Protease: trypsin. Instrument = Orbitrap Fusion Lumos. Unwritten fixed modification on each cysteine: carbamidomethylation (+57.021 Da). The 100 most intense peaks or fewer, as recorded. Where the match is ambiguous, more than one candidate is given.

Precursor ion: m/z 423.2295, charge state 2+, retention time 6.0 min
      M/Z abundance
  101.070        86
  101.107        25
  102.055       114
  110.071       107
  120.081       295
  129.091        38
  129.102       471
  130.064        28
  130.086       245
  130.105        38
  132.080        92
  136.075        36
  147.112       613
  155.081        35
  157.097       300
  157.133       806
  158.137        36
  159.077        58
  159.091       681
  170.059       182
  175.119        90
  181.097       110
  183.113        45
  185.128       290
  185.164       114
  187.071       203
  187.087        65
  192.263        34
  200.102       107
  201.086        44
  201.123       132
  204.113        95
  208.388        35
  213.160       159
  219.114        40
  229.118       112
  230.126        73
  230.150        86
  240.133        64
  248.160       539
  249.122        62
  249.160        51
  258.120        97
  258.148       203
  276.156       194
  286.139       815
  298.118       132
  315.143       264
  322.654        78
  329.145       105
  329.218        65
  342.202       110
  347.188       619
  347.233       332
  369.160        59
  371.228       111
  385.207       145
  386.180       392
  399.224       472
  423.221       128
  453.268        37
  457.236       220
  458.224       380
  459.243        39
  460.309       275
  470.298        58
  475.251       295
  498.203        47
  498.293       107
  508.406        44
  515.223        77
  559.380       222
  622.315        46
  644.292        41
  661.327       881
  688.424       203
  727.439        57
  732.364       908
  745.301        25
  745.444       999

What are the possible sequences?
LAWQAEK
Confidence: firm

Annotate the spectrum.
732.364: y6; 661.327: y5; 157.133: a2; 159.091: W immonium; 347.188: y3; 147.112: y1; 129.102: y1-H2O; 386.180: internal AWQ; 458.224: y4-NH3; 475.251: y4; 185.128: b2; 315.143: internal WQ; 130.086: y1-NH3; 457.236: y4-H2O; 258.148: y2-H2O; 276.156: y2; 102.055: E immonium; 200.102: internal QA; 329.145: internal QAE; 258.120: internal AW; 101.070: Q immonium; 322.654: y5-NH3(2+); 515.223: internal WQAE; 230.126: internal AW-CO; 201.086: internal AE; 644.292: y5-NH3; 130.105: y1-H2O M+1; 158.137: a2 M+1; 101.107: K immonium

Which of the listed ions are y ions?
y1, y2, y3, y4, y5 and y6.

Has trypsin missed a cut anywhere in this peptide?
None present.

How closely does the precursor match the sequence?
That is an error of +0.2 ppm, since the calculated m/z is 423.2294.